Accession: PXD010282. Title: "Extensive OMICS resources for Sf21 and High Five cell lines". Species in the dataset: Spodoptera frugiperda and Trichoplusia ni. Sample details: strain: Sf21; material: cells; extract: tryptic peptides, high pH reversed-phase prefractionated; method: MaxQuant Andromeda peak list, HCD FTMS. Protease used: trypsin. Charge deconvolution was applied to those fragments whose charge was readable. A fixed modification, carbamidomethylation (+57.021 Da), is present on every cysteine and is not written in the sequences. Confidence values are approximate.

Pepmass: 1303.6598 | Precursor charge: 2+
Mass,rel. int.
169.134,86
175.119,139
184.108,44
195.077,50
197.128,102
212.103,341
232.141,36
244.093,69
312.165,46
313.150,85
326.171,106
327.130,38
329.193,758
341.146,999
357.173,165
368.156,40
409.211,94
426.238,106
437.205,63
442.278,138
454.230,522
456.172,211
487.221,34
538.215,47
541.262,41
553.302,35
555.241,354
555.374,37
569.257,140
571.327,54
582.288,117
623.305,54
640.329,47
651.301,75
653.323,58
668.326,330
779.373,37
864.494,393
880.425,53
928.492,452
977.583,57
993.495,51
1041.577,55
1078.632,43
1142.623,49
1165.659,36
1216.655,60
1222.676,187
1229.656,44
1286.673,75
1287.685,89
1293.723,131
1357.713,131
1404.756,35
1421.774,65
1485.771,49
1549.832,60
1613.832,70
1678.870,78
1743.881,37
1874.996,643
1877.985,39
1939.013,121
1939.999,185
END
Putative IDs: {"VDPNEIPVEQQAGSTLPLM(ox)EIPGR": 0.99}
Modified residues: oxidation on M19; Elemental formula: C112H184N30O39S; Matched intensity: 77%
Ion assignments: 175.12 [y1]; 232.14 [y2]; 312.17 [y3-NH3]; 326.17 [int(PVE)]; 327.13 [int(DPN)]; 329.19 [y3]; 341.15 [int(PNE)]; 442.28 [y4]; 454.23 [int(PNEI)]; 456.17 [int(DPNE)]; 487.22 [int(PLM(ox)E)]; 538.22 [b5-NH3]; 555.24 [b5]; 582.29 [int(PVEQQ)]; 640.33 [a6]; 651.30 [b6-NH3]; 653.32 [int(PVEQQA)]; 668.33 [b6]; 864.49 [y8-CH4SO]; 928.49 [y8]; 977.58 [y9-CH4SO]; 993.50 [b9]; 1041.58 [y9]; 1078.63 [y10-CH4SO]; 1142.62 [y10]; 1165.66 [y11-CH4SO]; 1222.68 [y12-CH4SO]; 1229.66 [y11]; 1286.67 [y12]; 1287.69 [y12 isotope]; 1293.72 [y13-CH4SO]; 1357.71 [y13]; 1421.77 [y14-CH4SO]; 1485.77 [y14]; 1549.83 [y15-CH4SO]; 1613.83 [y15]; 1678.87 [y16-CH4SO]; 1875.00 [y18-CH4SO]; 1939.01 [y18]